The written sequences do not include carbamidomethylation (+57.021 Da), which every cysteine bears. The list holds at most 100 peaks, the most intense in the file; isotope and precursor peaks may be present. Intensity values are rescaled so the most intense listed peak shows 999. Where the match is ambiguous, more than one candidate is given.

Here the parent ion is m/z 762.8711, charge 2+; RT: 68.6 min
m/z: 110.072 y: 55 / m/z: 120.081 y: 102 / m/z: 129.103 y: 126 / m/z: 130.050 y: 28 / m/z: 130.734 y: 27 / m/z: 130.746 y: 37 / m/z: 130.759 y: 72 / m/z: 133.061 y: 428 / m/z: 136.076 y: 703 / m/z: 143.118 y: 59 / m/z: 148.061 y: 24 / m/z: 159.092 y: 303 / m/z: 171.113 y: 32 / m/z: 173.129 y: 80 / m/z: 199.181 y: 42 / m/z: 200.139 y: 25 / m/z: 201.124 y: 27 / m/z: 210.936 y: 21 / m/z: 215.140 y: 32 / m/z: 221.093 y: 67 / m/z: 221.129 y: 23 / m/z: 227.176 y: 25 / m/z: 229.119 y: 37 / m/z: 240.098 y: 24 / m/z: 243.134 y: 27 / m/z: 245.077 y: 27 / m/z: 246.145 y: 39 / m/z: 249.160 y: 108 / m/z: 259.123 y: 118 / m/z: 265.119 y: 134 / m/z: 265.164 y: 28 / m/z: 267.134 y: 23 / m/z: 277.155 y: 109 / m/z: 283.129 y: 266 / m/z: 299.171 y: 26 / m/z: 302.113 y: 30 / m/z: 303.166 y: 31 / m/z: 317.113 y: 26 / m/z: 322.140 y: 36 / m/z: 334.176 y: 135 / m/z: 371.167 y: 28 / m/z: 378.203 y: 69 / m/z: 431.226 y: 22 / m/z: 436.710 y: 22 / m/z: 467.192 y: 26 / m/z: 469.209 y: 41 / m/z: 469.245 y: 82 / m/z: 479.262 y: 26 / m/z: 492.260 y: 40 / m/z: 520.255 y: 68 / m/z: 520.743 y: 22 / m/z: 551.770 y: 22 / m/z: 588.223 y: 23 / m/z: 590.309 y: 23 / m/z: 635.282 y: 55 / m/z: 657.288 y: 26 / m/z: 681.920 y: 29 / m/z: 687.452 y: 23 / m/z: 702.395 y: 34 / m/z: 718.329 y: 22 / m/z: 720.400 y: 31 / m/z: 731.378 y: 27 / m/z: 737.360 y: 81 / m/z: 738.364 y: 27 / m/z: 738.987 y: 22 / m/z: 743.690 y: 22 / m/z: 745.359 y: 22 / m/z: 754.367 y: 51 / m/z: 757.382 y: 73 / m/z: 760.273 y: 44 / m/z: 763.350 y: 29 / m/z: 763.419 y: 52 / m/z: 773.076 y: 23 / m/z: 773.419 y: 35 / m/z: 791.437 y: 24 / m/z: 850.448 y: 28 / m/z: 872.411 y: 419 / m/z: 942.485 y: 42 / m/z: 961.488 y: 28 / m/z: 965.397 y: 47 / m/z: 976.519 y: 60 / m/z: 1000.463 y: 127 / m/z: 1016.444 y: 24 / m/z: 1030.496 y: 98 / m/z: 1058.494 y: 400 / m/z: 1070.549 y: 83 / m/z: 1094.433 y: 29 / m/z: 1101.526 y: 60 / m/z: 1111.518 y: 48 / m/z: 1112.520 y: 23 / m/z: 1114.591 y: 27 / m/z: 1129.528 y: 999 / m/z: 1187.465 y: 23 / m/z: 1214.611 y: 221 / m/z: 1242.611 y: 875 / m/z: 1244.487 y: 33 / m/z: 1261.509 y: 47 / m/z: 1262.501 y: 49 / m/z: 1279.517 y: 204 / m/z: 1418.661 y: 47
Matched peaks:
283.129  y2 +YT
757.382  b7
872.411  b8 +D
436.710  b8^2
1058.494  b9 +W
1129.528  b10 +A
1242.611  b11 +L
265.119  y2-H2O
378.203  y3-H2O
520.743  b9-H2O^2
1111.518  b10-H2O
1030.496  a9
1101.526  a10
1214.611  a11
249.160  internal LY-CO
277.155  internal LY
302.113  internal DW
136.076  Y immonium
159.092  W immonium
1112.520  b10-H2O iso1
Assignment: IREESAADWALYT (very high)
Theoretical neutral mass: 1523.7256 Da
Error: +1.3 ppm
Share of listed intensity explained: 56%
From protein: Drebrin (DBN1, Q16643)
Order not fixed by the main ion series: I1-A7, Y12-T13
Apparently also in the isolation window: YGLWDTNDEQGLN/2 at m/z 762.83, with y1 133.061, b2 221.093, y2 246.145, y3 303.166, b3 334.176, y4 431.226, b4 520.255, b5 635.282, b8 965.397, b11 1279.517

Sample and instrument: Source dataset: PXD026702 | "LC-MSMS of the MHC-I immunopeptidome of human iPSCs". The sample was taken from Homo sapiens. Experimental condition: strain: Fibro-iPSC; material: cells; treatment: untreated; extract: MHC class I immunoprecipitation (W6/32). The analysis was done without digesting the sample with a protease. Measurements were performed with Q Exactive HF as the instrument.